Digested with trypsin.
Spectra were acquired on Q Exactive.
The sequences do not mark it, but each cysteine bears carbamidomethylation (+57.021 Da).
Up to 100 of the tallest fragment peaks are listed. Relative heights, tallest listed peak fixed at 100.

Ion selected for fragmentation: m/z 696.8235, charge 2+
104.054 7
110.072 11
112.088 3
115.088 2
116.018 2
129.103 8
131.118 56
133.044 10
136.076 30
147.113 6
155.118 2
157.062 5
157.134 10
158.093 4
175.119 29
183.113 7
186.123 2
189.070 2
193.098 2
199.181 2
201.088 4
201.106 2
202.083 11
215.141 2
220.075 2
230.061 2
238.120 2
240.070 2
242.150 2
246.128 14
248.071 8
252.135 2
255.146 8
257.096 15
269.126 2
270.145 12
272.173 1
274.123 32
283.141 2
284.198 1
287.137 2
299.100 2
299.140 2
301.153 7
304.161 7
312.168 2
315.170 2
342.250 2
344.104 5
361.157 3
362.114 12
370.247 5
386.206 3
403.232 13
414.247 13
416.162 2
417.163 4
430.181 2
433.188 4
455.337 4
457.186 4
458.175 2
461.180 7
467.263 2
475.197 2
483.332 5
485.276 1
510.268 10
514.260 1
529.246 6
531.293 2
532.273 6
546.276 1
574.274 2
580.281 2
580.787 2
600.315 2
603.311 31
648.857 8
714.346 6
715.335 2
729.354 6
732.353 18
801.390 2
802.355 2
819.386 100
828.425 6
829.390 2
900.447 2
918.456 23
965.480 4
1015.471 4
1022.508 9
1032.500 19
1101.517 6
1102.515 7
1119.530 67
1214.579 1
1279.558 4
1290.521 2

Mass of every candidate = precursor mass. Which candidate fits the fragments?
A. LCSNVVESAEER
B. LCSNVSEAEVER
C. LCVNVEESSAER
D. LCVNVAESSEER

Answer: B (LCSNVSEAEVER). Ion types: b and y; matched: 11 for A, 15 for B, 6 for C and 5 for D.

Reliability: 0.99
Annotation: {"175.119": "y1", "304.161": "y2", "403.232": "y3", "532.273": "y4", "603.311": "y5", "732.353": "y6", "819.386": "y7", "918.456": "y8", "1032.500": "y9", "1119.530": "y10", "1279.558": "y11", "274.123": "b2", "361.157": "b3", "475.197": "b4", "574.274": "b5", "158.093": "y1-NH3", "287.137": "y2-NH3", "386.206": "y3-NH3", "514.260": "y4-H2O", "714.346": "y6-H2O", "715.335": "y6-NH3", "802.355": "y7-NH3", "900.447": "y8-H2O", "1015.471": "y9-NH3", "1101.517": "y10-H2O", "1102.515": "y10-NH3", "457.186": "b4-H2O", "458.175": "b4-NH3", "246.128": "a2", "201.088": "int(EA)", "202.083": "int(SN)", "220.075": "int(CS-CO)", "230.061": "int(CS-H2O)", "248.071": "int(CS)", "283.141": "int(SNV-H2O)", "301.153": "int(SNV)", "344.104": "int(CSN-H2O)", "362.114": "int(CSN)", "417.163": "int(SEAE)", "461.180": "int(CSNV)", "112.088": "imm(R-NH3)", "133.044": "imm(C(cam))"}